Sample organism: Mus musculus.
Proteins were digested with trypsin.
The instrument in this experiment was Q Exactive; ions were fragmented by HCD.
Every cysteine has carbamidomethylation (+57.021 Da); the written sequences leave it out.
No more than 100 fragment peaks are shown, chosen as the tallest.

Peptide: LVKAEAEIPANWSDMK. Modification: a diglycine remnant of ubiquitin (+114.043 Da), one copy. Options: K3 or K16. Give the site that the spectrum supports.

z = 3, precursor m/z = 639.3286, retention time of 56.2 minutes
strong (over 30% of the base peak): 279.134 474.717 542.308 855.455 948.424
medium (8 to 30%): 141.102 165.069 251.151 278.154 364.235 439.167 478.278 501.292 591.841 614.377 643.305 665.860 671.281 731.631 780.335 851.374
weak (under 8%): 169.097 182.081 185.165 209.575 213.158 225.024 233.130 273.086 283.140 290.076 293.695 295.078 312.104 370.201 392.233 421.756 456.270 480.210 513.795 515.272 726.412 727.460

The site is K3, and the peptide is written LVK[GG]AEAEIPANWSDMK. There is a fit between y8^2+ at 474.717, b7 at 855.455 and y8 at 948.424 and K3, and none between y8^2+ at 474.717, b7 at 855.455 and y8 at 948.424 and K16.

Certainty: probable, 90%
Peak identities: 278.15 y2; 480.21 y4; 780.34 y6; 851.37 y7; 948.42 y8; 474.72 y8^2+; 213.16 b2; 726.41 b6; 855.46 b7; 185.17 a2; 283.14 int(PAN); 671.28 int(PANWSD)